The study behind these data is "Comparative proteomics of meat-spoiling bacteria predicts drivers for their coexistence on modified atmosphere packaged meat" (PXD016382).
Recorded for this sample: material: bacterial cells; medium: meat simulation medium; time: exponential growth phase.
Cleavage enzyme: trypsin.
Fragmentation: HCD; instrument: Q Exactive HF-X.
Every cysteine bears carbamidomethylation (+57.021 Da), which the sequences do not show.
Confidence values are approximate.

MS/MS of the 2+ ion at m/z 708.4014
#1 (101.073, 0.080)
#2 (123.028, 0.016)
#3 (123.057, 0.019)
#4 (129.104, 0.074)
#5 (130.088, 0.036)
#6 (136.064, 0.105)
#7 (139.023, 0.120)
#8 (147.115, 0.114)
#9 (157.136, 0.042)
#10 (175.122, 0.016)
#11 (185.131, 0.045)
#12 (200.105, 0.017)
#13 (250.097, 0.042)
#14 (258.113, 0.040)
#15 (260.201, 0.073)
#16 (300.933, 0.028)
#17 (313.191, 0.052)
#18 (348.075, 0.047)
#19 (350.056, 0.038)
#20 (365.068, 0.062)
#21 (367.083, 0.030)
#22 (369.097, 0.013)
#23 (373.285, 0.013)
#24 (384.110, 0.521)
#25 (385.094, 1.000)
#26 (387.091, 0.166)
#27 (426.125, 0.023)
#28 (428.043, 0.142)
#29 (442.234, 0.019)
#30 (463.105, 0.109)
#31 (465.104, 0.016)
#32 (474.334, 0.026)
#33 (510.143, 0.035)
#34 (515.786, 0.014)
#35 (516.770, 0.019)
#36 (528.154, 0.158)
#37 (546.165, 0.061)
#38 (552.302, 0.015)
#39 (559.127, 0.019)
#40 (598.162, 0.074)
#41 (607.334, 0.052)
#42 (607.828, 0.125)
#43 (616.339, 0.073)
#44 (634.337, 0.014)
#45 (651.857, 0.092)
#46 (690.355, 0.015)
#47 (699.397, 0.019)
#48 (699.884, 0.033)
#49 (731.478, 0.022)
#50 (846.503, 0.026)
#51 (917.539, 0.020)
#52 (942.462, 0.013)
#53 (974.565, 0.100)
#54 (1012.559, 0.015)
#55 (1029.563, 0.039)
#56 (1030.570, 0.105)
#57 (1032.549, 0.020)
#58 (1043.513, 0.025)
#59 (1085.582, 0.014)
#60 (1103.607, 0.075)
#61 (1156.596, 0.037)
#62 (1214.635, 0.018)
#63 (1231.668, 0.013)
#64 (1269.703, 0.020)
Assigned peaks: 607.83 -> y11-NH3(2+) | 147.12 -> y1 | 974.57 -> y9 | 651.86 -> y12(2+) | 101.07 -> immonium Q | 1103.61 -> y10 | 129.10 -> y1-H2O | 616.34 -> y11(2+) | 260.20 -> y2 | 313.19 -> b3 | 607.33 -> y11-H2O(2+) | 185.13 -> b2 | 157.14 -> a2 | 258.11 -> int. EGA | 1156.60 -> b11 | 130.09 -> y1-NH3 | 699.88 -> prec-NH3(2+) | 846.50 -> y7 | 474.33 -> y4 | 1043.51 -> b10 | 731.48 -> y6 | 917.54 -> y8 | 699.40 -> prec-H2O(2+) | 442.23 -> b4 | 1214.64 -> y11-NH3 | 552.30 -> y10(2+) | 1231.67 -> y11 | 942.46 -> b9 | 373.29 -> y3
Rank 1: LAQEGADKETILK
Chance of being right: 99%
Competing matches: n/a
PTMs: none | Chemical formula: C61H106N16O22 | Monoisotopic mass: 1414.7668 Da | Precursor error: +15.2 ppm | Intensity explained: 30% | Bonds covered: 11 of 12 | Protein: DegV family protein (RAK27_17805, A0AAW9K8J9) | Protein positions: 133-145 | Organism: Carnobacterium maltaromaticum | Stretches of unproven order: K8-E9